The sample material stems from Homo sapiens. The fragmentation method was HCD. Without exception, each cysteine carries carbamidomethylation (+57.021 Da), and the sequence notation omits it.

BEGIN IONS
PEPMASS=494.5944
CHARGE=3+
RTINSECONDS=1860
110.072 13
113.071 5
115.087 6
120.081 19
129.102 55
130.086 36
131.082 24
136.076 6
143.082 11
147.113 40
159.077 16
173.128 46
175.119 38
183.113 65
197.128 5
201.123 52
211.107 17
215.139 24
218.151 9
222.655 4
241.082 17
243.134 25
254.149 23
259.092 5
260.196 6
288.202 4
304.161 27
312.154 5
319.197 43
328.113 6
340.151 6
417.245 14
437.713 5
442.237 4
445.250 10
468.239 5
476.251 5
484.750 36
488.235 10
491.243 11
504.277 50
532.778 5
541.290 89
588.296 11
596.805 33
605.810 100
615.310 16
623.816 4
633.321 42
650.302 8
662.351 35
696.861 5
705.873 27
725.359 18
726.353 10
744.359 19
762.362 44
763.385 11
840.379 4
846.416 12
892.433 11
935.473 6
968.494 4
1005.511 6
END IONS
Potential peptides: {"ASLELSRPHGDTAK": "very strong, 99%"}
Modifications: none; Molecular formula: C62H104N20O22; Theoretical neutral mass: 1480.7634 Da; Mass error: -1.4 ppm; Explained intensity: 55%; Backbone bonds with an ion: 10 of 13; Protein match: Gamma-glutamyl hydrolase (GGH, Q92820); Organism: Homo sapiens; Residues the ladder does not order: S6-R7, P8-H9, G10-D11
Peak annotations: y11^2+ at 605.810, y10^2+ at 541.290, y1-18 at 129.102, y2-17 at 201.123, y3 at 319.197, y1 at 147.113, y9^2+ at 484.750, y1-17 at 130.086, y12^2+ at 662.351, y11-18^2+ at 596.805, y13^2+ at 705.873, internal-LE at 243.134, internal-LE-28 at 215.139, a2 at 131.082, b3-18 at 254.149, y7 at 725.359, b2 at 159.077, H immonium at 110.072, y5 at 491.243, y2 at 218.151, y13-18^2+ at 696.861, y10-17^2+ at 532.778, y9 at 968.494, b12-18^2+ at 623.816